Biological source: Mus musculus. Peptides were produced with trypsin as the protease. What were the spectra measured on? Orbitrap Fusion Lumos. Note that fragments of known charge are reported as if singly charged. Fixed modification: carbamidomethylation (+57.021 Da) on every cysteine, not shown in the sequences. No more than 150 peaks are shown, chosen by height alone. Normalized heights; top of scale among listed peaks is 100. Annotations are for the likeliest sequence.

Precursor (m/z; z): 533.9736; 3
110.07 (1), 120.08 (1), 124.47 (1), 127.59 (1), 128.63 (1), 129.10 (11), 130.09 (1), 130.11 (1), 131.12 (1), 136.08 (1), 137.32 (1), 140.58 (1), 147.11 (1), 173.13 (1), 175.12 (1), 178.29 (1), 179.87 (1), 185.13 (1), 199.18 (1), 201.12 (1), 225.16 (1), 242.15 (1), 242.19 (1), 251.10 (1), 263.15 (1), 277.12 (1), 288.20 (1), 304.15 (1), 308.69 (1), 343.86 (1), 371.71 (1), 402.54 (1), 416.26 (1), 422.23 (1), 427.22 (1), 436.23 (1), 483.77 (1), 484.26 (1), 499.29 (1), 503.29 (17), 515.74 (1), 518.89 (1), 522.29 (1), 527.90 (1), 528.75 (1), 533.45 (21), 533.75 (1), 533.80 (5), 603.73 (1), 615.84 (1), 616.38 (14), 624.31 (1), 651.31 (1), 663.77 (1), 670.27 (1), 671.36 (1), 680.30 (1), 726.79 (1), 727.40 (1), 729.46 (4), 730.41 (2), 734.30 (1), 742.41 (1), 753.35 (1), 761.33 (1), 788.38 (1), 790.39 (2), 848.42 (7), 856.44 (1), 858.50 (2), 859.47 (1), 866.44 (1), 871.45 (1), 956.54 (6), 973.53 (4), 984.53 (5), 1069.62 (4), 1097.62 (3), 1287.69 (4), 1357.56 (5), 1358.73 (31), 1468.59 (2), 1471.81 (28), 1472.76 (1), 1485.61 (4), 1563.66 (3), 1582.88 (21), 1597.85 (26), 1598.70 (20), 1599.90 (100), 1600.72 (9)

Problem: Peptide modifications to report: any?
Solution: No modification to report.

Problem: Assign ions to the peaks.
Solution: y1 (175.12); b2-NH3 (225.16); internal-LAG (242.15); b2 (242.19); y2 (288.20); y5(2+) (308.69); b7(2+) (371.71); y3 (416.26); b8-H2O(2+) (427.22); b8(2+) (436.23); b9-H2O(2+) (483.77); b9-NH3(2+) (484.26); b5 (499.29); y4 (503.29); y10(2+) (615.84); y5 (616.38); y13-H2O(2+) (727.40); y6 (729.46); b7 (742.41); y7 (858.50); b8 (871.45); a9 (956.54); y8 (973.53); b9 (984.53); a10 (1069.62); b10 (1097.62); y11 (1287.69); y12 (1358.73); y13 (1471.81); precursor (1599.90)

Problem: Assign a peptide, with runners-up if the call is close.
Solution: KLAGEKDELLSQIR
Est. probability: 0.99

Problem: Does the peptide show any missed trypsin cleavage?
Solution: 2 left uncut: after K1 and K6.

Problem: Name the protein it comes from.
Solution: Leucine-rich repeat flightless-interacting protein 2 (Lrrfip2, Q91WK0), residues 266 to 279.

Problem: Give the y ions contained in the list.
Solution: y1, y2, y3, y4, y5, y6, y7, y8, y10, y11, y12 and y13.